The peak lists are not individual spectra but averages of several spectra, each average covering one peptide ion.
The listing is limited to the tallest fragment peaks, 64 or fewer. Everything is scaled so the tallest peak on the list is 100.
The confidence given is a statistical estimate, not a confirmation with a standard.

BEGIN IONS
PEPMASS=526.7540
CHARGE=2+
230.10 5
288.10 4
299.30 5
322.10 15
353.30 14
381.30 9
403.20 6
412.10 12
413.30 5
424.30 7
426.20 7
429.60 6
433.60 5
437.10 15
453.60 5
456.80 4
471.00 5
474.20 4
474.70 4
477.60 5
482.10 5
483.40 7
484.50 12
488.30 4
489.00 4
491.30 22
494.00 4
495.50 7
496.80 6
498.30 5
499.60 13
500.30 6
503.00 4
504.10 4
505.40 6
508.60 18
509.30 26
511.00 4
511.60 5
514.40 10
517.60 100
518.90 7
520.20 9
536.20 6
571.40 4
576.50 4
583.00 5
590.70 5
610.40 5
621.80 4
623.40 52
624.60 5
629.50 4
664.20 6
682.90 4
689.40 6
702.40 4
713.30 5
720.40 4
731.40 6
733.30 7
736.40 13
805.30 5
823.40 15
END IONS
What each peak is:
| m/z | ion |
|---|---|
| 322.10 | y2 +FR |
| 437.10 | y3 +D |
| 536.20 | y4 +V |
| 623.40 | y5 +S |
| 736.40 | y6 +L |
| 823.40 | y7 +S |
| 230.10 | b2 +DN |
| 731.40 | b7 |
| 713.30 | b7-H2O |
| 412.10 | b4-H2O or y7++ |
| 517.60 | prec-H2O++ |
| 624.60 | y5 isotope |
Possible sequences:
1) DNSLSVDFR, probability 99%
Modifications: none | Molecular formula: C44H69N13O17 | Bonds covered: 6 of 8 | Source protein: Protein VAC14 homolog (SPBC25H2.03, P87145) | Species: Schizosaccharomyces pombe

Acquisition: In terms of species, the sample is from Schizosaccharomyces pombe. Method used for fragmentation: CID. MS2 resolution: low (0.5 m/z tolerance).